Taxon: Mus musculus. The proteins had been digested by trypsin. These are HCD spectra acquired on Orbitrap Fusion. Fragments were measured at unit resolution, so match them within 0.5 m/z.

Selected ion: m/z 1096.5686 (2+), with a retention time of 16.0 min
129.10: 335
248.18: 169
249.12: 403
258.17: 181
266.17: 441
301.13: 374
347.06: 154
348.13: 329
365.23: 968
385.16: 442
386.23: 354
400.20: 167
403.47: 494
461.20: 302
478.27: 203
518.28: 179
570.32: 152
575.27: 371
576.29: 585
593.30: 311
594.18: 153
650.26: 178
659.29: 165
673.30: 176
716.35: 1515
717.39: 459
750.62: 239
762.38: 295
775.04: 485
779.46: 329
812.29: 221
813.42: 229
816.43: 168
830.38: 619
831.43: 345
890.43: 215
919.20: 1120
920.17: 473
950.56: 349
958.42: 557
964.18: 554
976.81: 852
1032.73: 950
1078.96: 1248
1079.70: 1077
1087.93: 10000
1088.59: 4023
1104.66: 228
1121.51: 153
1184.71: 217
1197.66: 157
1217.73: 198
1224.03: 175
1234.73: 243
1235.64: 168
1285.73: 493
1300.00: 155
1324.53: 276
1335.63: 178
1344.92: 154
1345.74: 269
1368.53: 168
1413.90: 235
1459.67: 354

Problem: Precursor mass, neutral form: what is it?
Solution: 2191.123 Da, i.e. (m/z − 1.00728) × 2.

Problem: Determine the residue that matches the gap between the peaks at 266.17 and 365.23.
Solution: Gap: 99.06 | Match: valine (V) | Residue mass: 99.07

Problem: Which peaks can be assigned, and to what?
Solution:
| m/z | ion |
|---|---|
| 129.10 | y1-H2O |
| 248.18 | b2-H2O |
| 249.12 | b2-NH3 |
| 266.17 | b2 |
| 348.13 | b3-NH3 |
| 365.23 | b3 |
| 385.16 | y3-H2O |
| 461.20 | b4-NH3 |
| 478.27 | b4 |
| 518.28 | y4 |
| 575.27 | b5-H2O |
| 576.29 | b5-NH3 |
| 593.30 | b5 |
| 594.18 | b5 isotope |
| 716.35 | y6 |
| 717.39 | y6 isotope |
| 762.38 | b7-NH3 |
| 779.46 | b7 |
| 813.42 | y7-NH3 |
| 830.38 | y7 |
| 831.43 | y7 isotope |
| 890.43 | b8-NH3 |
| 958.42 | y8 |
| 964.18 | y17²⁺ |
| 1032.73 | y18²⁺ |
| 1087.93 | precursor-H2O²⁺ |
| 1104.66 | b10-NH3 |
| 1184.71 | y10 |
| 1217.73 | b11-NH3 |
| 1234.73 | b11 |
| 1235.64 | b11 isotope |
| 1285.73 | y11 |
| 1345.74 | b12-NH3 |
| 1413.90 | y12 |

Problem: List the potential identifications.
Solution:
- QHVIDGEKTIIQNPTDQQK (0.99)